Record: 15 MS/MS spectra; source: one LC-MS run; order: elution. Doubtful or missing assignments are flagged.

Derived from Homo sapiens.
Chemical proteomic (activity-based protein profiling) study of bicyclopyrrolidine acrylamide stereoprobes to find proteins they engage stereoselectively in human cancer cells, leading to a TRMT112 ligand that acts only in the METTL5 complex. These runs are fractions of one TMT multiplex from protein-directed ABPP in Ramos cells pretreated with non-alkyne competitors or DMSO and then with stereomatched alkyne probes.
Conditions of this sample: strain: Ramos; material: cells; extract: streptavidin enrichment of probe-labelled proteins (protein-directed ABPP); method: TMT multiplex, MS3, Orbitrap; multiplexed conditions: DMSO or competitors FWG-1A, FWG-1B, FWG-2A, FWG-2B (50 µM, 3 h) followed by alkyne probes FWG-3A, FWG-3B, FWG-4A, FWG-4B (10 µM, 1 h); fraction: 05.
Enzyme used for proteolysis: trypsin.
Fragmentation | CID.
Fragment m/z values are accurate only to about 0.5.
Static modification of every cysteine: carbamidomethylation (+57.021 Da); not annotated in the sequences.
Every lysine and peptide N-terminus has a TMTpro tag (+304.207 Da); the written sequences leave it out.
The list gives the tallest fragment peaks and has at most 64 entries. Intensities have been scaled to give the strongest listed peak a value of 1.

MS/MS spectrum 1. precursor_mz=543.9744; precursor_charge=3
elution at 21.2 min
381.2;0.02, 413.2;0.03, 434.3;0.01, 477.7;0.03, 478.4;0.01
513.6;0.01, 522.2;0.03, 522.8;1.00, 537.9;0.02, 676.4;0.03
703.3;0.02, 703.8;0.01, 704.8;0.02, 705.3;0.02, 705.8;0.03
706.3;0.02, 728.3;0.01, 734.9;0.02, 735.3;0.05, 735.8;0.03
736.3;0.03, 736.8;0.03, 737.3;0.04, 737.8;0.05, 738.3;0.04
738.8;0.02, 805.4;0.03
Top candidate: EIEEAM[Oxidation]KR
ID confidence: probable, 90%
Next best: none found
Mods: oxidation on M6
Bond coverage: 2 of 7
Fragment assignments: y4²⁺ = 413.2, y5²⁺ = 477.7, b3 = 676.4, b4 = 805.4

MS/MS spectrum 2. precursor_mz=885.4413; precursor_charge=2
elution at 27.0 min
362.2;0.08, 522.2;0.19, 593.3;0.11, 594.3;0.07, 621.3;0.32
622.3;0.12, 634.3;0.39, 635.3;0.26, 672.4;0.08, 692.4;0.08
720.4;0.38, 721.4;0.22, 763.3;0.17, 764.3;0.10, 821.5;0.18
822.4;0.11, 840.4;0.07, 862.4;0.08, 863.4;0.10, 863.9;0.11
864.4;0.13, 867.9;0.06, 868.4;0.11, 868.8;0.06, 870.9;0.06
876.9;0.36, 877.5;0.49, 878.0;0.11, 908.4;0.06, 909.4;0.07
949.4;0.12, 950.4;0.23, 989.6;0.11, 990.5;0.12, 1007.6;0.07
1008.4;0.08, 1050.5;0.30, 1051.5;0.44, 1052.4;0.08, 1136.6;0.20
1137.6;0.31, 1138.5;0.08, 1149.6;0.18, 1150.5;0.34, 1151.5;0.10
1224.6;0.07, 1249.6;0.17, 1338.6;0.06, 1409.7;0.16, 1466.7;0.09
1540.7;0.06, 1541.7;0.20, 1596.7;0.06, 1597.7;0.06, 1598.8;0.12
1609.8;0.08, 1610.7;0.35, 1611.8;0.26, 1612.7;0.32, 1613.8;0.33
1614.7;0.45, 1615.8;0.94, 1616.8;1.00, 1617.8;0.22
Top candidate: GCVVTSVESNSNGR
ID confidence: confident, 99%
Next best: none found
Mods: only the fixed ones
Bond coverage: 8 of 13
Fragment assignments: b1 = 362.2, b2 = 522.2, a3 = 593.3, b3 = 621.3, b3 isotope = 622.3, y6 = 634.3, a4 = 692.4, b4 = 720.4, b4 isotope = 721.4, y7 = 763.3, y7 isotope = 764.3, b5 = 821.5, b5 isotope = 822.4, y8 = 862.4, precursor-H2O²⁺ = 876.9, b6 = 908.4, y9 = 949.4, b7-H2O = 989.6, b7 = 1007.6, y10 = 1050.5, b8 = 1136.6, y11 = 1149.6

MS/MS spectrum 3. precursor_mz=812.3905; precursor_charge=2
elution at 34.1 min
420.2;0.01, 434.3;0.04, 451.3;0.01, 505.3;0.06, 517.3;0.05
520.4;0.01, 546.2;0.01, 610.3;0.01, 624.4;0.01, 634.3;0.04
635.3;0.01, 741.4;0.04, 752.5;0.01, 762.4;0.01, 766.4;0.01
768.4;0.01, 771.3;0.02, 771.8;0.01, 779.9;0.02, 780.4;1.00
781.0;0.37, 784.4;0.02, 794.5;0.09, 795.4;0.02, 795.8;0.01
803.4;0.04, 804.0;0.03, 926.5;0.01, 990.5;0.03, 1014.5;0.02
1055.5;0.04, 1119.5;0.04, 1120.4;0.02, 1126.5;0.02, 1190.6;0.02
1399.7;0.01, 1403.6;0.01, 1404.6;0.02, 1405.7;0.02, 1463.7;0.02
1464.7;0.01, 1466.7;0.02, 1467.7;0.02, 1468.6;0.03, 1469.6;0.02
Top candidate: EAPPWENSSM[Oxidation]R
ID confidence: probable, 90%
Next best: none found
Mods: oxidation on M10
Bond coverage: 2 of 10
Fragment assignments: b1 = 434.3, b2 = 505.3, precursor-H2O²⁺ = 803.4, y9 = 1119.5, y9 isotope = 1120.4, y10 = 1190.6

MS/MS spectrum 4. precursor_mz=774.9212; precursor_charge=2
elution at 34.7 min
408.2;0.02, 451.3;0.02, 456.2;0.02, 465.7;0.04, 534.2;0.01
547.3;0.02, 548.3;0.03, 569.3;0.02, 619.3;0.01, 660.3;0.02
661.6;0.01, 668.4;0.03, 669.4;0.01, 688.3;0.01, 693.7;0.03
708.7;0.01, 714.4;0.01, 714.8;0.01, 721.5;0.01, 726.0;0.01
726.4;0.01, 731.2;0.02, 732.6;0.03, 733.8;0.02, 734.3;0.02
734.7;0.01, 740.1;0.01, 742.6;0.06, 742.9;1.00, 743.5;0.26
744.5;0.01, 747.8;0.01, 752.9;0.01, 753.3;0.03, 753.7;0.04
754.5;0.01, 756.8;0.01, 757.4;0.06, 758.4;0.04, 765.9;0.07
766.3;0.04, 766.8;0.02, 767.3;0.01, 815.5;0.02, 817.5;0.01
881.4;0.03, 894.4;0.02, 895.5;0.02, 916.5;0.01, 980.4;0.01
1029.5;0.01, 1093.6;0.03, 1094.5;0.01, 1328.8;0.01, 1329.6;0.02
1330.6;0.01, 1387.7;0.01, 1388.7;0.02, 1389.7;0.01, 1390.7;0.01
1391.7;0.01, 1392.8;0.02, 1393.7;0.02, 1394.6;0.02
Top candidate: TQM[Oxidation]AEVLPSPR
ID confidence: probable, 90%
Next best: none found
Mods: oxidation on M3
Bond coverage: 2 of 10
Fragment assignments: y6 = 668.4, y6 isotope = 669.4, b4-H2O = 734.3, precursor-H2O²⁺ = 765.9, b5 = 881.4, b7 = 1093.6, b7 isotope = 1094.5

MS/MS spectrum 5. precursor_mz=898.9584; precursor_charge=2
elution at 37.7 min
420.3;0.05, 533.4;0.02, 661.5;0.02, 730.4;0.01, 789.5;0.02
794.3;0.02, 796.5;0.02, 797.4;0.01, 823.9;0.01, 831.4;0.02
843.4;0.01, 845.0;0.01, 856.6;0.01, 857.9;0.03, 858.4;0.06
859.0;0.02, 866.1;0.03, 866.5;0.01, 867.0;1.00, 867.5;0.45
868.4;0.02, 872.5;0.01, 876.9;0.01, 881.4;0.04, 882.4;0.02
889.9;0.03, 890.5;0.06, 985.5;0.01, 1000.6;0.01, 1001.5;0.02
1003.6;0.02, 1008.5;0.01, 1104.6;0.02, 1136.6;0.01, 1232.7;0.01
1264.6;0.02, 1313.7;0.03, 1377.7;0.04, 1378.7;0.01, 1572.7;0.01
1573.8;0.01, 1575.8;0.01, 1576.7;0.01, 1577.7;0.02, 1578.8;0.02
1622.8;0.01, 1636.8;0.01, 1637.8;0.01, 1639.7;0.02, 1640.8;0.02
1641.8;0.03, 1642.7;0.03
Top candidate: DIQQTLTQNM[Oxidation]ER
ID confidence: probable, 90%
Next best: none found
Mods: oxidation on M10
Bond coverage: 7 of 11
Fragment assignments: b1 = 420.3, b2 = 533.4, b3 = 661.5, b4 = 789.5, precursor-H2O²⁺ = 889.9, b6 = 1003.6, b7 = 1104.6, b8 = 1232.7, y11 = 1377.7, y11 isotope = 1378.7

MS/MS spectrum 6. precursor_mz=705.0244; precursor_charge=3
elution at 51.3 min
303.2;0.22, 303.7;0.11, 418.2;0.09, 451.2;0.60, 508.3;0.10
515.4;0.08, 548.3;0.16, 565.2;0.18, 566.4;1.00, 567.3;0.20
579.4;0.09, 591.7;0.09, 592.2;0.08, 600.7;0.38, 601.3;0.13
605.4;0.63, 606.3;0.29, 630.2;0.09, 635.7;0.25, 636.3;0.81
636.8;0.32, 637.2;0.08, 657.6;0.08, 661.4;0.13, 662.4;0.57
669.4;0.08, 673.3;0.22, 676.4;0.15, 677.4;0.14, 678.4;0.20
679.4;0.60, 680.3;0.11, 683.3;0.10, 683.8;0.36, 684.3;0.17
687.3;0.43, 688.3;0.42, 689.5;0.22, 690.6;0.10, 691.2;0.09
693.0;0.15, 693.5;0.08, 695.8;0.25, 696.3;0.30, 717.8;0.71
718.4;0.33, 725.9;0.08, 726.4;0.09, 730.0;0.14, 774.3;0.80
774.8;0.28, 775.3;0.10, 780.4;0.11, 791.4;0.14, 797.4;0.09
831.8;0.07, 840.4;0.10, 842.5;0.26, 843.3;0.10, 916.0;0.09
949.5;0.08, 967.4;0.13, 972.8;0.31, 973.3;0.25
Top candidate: TSSEASM[Oxidation]DAAYLDK
ID confidence: probable, 90%
Next best: none found
Mods: oxidation on M7
Bond coverage: 7 of 13
Fragment assignments: y1 = 451.2, b8²⁺ = 565.2, y2 = 566.4, y2 isotope = 567.3, b9²⁺ = 600.7, b10²⁺ = 636.3, y3-H2O = 661.4, y3 = 679.4, y3 isotope = 680.3, b11²⁺ = 717.8, b12²⁺ = 774.3, b5 = 780.4, b13²⁺ = 831.8, y4 = 842.5, y4 isotope = 843.3

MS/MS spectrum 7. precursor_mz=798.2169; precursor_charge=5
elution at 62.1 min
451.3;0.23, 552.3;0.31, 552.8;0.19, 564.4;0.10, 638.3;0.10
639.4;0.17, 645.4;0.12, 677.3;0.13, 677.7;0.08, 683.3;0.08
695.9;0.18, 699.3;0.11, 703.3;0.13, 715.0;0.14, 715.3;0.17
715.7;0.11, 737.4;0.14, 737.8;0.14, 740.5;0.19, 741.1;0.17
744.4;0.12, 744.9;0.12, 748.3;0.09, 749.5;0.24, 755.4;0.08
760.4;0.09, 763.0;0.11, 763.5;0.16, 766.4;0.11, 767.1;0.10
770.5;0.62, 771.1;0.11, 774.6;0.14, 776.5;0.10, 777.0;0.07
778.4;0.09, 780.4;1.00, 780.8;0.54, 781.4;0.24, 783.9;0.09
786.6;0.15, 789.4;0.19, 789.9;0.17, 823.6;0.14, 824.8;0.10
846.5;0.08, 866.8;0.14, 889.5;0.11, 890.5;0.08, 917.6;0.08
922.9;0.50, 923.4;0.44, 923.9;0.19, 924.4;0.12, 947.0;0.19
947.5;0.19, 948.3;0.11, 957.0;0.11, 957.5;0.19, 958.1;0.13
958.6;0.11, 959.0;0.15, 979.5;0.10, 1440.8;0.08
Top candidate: ETVKYEEELDLHDEEETSVPGRPGSTK
ID confidence: confident, 99%
Next best: none found
Mods: only the fixed ones
Bond coverage: 12 of 26
Fragment assignments: y1 = 451.3, y2 = 552.3, y3 = 639.4, y10²⁺ = 645.4, y16³⁺ = 677.7, y11²⁺ = 695.9, y17³⁺ = 715.3, b7²⁺ = 744.4, y12²⁺ = 760.4, y5-NH3 = 776.5, b14³⁺ = 780.4, b15³⁺ = 823.6, y14²⁺ = 889.5, b10²⁺ = 922.9, y15²⁺ = 947.0, b11²⁺ = 979.5

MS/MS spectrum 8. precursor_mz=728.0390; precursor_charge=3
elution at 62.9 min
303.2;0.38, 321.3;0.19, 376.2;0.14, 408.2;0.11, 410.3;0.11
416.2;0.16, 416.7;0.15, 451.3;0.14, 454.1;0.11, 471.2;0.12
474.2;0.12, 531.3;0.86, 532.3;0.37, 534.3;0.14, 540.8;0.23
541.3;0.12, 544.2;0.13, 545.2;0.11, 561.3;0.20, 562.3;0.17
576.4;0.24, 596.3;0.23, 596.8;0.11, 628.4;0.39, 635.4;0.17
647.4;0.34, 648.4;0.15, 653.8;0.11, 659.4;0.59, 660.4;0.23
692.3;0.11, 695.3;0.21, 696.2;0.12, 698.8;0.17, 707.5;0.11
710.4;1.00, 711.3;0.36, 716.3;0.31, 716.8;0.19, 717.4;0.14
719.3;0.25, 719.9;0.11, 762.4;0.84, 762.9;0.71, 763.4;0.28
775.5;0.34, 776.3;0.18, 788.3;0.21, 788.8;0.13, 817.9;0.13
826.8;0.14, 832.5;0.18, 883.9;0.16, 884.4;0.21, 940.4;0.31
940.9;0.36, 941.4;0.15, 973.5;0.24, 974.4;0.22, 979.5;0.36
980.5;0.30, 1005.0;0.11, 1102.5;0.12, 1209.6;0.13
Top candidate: ASLAQGFTEDQAQDIQR
ID confidence: confident, 99%
Next best: none found
Mods: only the fixed ones
Bond coverage: 12 of 16
Fragment assignments: y2 = 303.2, b1 = 376.2, y3 = 416.2, y4 = 531.3, y4 isotope = 532.3, b8²⁺ = 540.8, b3 = 576.4, b4 = 647.4, b4 isotope = 648.4, y5 = 659.4, y5 isotope = 660.4, b12²⁺ = 762.4, b5 = 775.5, b5 isotope = 776.3, b6 = 832.5, b14²⁺ = 883.9, b15²⁺ = 940.9, y8 = 973.5, b7 = 979.5, y9 = 1102.5, b9 = 1209.6

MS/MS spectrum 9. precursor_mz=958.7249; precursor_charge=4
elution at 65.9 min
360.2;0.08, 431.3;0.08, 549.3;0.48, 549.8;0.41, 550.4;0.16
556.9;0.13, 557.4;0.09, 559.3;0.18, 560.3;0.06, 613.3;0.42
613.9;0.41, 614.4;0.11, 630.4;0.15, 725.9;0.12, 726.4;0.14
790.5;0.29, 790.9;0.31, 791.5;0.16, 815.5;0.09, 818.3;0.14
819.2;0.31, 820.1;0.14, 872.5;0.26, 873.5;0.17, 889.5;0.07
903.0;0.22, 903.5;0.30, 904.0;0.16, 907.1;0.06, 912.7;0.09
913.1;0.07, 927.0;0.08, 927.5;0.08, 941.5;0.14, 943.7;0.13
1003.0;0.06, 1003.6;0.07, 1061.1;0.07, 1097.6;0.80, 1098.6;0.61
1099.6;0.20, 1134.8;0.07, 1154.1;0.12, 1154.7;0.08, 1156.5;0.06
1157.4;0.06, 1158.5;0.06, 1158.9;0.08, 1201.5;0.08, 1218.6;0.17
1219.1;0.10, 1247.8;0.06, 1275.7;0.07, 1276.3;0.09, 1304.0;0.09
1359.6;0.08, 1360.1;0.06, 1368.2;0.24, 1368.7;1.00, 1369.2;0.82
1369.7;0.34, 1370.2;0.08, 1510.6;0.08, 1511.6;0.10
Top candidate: ESPRPLQLPGAEGPAISDGEEGGGEPGAGGGAAGAAGAGR
ID confidence: probable, 90%
Next best: none found
Mods: only the fixed ones
Bond coverage: 14 of 39
Fragment assignments: y4 = 360.2, y5 = 431.3, y15²⁺ = 549.3, b7²⁺ = 556.9, y7 = 559.3, y7 isotope = 560.3, b8²⁺ or y8-NH3 = 613.3, y8 = 630.4, b11²⁺ = 725.9, b12²⁺ = 790.5, y11 = 815.5, b13²⁺ = 819.2, y12 = 872.5, y12 isotope = 873.5, b15²⁺ = 903.5, y13 = 943.7, b17²⁺ = 1003.0, y15 = 1097.6, b24²⁺ or y32²⁺ = 1304.0, b25²⁺ = 1368.2

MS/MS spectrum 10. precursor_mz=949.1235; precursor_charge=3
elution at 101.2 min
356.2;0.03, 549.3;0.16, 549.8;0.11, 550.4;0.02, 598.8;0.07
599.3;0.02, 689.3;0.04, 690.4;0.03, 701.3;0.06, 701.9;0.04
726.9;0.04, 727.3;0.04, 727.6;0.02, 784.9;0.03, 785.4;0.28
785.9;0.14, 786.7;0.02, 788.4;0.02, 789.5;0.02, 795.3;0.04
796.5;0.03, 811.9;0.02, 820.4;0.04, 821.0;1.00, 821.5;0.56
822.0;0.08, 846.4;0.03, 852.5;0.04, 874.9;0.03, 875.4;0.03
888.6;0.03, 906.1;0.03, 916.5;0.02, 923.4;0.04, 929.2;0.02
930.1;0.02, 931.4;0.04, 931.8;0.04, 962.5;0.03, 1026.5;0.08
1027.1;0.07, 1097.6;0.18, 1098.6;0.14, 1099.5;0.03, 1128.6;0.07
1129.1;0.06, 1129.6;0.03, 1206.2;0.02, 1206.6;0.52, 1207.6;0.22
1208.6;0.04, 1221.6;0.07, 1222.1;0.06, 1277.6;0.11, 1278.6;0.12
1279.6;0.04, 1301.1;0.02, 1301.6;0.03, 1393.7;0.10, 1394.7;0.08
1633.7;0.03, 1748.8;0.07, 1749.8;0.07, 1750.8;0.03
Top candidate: QWAGVDSTEDPEEPPDVSWAVAR
ID confidence: probable, 90%
Next best: none found
Mods: only the fixed ones
Bond coverage: 7 of 22
Fragment assignments: y10²⁺ = 549.3, y6 = 689.3, y13²⁺ = 726.9, y7 = 788.4, b5 = 846.4, b13²⁺ = 874.9, b14²⁺ = 923.4, y10 = 1097.6, y10 isotope = 1098.6, b19-H2O²⁺ = 1206.6, b9 = 1278.6, b9 isotope = 1279.6, b10 = 1393.7, b10 isotope = 1394.7, b13 = 1748.8, b13 isotope = 1749.8

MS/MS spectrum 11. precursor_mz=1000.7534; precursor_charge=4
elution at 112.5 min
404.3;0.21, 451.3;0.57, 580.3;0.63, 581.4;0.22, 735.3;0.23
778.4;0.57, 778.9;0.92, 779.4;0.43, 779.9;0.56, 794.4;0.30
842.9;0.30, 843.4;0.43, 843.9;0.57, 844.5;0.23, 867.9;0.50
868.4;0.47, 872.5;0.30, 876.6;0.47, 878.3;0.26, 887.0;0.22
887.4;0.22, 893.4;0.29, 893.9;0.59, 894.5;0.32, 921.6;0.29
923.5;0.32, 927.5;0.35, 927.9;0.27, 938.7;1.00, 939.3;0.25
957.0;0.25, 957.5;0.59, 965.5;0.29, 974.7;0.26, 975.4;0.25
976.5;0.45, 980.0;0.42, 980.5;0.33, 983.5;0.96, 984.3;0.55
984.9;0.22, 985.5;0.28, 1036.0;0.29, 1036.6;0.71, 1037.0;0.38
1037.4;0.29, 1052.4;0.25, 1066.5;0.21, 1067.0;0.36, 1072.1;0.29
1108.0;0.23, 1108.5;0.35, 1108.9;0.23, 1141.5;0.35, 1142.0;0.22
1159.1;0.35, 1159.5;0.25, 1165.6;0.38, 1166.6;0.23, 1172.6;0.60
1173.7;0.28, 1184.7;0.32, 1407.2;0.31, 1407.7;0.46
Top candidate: VSIENM[Oxidation]GLYEDLSSAGDITEPHSQALQDVEK
ID confidence: probable, 90%
Next best: none found
Mods: oxidation on M6
Bond coverage: 6 of 30
Fragment assignments: b1 = 404.3, y1 = 451.3, y2 = 580.3, y2 isotope = 581.4, y4 = 794.4, y13²⁺ = 893.4, b15²⁺ = 965.5, b16-H2O²⁺ = 984.9, y16²⁺ = 1036.0, b18²⁺ = 1108.5

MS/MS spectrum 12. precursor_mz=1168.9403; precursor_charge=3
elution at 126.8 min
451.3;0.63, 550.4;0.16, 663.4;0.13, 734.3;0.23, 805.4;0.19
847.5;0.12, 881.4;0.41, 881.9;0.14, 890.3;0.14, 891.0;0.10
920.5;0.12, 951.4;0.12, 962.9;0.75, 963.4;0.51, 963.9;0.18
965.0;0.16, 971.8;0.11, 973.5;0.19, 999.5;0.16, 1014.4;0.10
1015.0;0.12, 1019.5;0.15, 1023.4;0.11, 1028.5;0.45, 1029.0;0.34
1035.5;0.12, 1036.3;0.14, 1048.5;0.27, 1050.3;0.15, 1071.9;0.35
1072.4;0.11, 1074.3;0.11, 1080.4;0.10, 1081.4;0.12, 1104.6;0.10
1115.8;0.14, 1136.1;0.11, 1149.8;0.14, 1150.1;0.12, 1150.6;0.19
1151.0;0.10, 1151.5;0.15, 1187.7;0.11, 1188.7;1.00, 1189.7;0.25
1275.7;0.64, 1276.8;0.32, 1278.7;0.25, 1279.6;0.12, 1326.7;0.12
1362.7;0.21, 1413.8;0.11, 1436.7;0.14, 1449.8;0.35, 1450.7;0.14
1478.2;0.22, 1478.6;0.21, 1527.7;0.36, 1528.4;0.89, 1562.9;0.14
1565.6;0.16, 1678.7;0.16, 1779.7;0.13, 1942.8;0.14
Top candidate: TNDAVDGATESAELTYISSSPDEIALVK
ID confidence: confident, 99%
Next best: none found
Mods: only the fixed ones
Bond coverage: 18 of 27
Fragment assignments: y1 = 451.3, y2 = 550.4, y3 = 663.4, y4 = 734.3, b5 = 805.4, y5 = 847.5, b15-H2O²⁺ = 881.4, b15²⁺ = 890.3, b6 = 920.5, b16-H2O²⁺ = 962.9, b16²⁺ = 971.8, b17-H2O²⁺ = 1019.5, b17²⁺ = 1028.5, y16²⁺ = 1035.5, b8 = 1048.5, b18²⁺ = 1071.9, b19²⁺ = 1115.8, b20-H2O²⁺ = 1150.1, y8 = 1188.7, y8 isotope = 1189.7, y9 = 1275.7, y9 isotope = 1276.8, b10 = 1278.7, b10 isotope = 1279.6, y10 = 1362.7, b12 = 1436.7, y11 = 1449.8, y11 isotope = 1450.7, b26²⁺ = 1478.2, b27²⁺ = 1527.7, y12 = 1562.9, b13 = 1565.6, b14 = 1678.7, b15 = 1779.7, b16 = 1942.8

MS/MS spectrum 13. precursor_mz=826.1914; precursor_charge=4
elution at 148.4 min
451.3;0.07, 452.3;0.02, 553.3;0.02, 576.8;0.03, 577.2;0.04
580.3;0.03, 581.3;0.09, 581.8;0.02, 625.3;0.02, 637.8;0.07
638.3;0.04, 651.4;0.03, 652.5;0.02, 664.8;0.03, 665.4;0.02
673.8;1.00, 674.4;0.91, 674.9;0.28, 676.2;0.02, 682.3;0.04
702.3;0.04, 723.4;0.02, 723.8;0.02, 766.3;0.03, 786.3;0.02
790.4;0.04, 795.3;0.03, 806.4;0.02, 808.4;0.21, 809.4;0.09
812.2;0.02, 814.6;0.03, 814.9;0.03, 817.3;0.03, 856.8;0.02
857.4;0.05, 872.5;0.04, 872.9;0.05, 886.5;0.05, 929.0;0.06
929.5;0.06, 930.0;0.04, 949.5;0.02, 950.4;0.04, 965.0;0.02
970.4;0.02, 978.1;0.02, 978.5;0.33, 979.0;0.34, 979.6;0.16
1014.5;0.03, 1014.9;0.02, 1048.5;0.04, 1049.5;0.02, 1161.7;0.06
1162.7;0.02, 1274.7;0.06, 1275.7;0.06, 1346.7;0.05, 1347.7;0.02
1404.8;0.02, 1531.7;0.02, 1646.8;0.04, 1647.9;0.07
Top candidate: TLDGELDLLEQDPLVPPPPSQAPLSAER
ID confidence: probable, 90%
Next best: none found
Mods: only the fixed ones
Bond coverage: 8 of 27
Fragment assignments: y11²⁺ = 576.8, b8²⁺ = 581.3, y13²⁺ = 673.8, b14²⁺ = 929.0, b15²⁺ = 979.0, y19²⁺ = 1014.5, b7 = 1048.5, b7 isotope = 1049.5, b8 = 1161.7, b8 isotope = 1162.7, b9 = 1274.7, b9 isotope = 1275.7, y13 = 1346.7, y13 isotope = 1347.7, b11 = 1531.7, b12 = 1646.8

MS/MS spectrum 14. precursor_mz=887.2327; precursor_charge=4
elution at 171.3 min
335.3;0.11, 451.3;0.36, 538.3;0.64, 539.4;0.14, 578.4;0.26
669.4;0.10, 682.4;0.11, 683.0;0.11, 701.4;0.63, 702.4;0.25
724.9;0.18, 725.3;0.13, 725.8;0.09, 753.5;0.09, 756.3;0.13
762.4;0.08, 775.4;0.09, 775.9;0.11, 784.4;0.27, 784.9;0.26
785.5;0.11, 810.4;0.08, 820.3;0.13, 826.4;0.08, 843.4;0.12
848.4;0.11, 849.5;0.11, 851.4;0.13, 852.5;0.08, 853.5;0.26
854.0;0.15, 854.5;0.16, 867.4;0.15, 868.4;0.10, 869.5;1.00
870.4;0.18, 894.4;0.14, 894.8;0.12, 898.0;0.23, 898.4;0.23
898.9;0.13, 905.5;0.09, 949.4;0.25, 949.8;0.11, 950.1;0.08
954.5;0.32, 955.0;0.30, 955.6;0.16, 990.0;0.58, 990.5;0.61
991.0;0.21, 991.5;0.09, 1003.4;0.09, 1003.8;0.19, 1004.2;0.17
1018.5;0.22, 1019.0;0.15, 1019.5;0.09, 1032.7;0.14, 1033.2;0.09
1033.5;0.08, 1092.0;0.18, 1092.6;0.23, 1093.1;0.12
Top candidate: TM[Oxidation]PLTSTSLTIGSLALAGM[Oxidation]PFLTGFYSK
ID confidence: probable, 90%
Next best: none found
Mods: oxidation on M2 and oxidation on M19
Bond coverage: 11 of 27
Fragment assignments: y1 = 451.3, y2 = 538.3, y2 isotope = 539.4, y3 = 701.4, y3 isotope = 702.4, b12²⁺ = 762.4, y4 = 848.4, b15²⁺ = 898.0, y5 = 905.5, b16²⁺ = 954.5, b17²⁺ = 990.5, b18²⁺ = 1018.5, b19²⁺ = 1092.0

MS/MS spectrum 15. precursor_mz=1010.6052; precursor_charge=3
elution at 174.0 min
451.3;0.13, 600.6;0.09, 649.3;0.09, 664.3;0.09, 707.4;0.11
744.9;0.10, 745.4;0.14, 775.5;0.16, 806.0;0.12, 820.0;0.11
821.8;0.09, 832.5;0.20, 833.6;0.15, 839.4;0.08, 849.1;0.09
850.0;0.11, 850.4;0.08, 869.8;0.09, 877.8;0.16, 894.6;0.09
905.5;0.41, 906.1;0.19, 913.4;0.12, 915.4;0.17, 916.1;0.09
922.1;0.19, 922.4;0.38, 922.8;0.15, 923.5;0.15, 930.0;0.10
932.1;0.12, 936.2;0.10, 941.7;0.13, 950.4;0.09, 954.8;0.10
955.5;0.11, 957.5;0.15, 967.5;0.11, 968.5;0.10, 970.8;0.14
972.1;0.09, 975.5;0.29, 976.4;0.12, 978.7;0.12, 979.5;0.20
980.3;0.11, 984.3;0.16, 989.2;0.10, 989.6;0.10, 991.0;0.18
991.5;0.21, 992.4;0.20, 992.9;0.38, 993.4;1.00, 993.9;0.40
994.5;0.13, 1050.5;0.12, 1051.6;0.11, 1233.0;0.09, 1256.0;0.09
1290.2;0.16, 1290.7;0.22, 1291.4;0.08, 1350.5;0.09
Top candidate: ILVQQTLNILQQLAVAM[Oxidation]GPNIK
ID confidence: possible, 60%
Next best: none found
Fragment assignments: y1 = 451.3, y4 = 775.5, y5 = 832.5, b12²⁺ = 849.1, b13²⁺ = 905.5, y6 = 979.5, y6 isotope = 980.3, y7 = 1050.5, b21²⁺ = 1290.2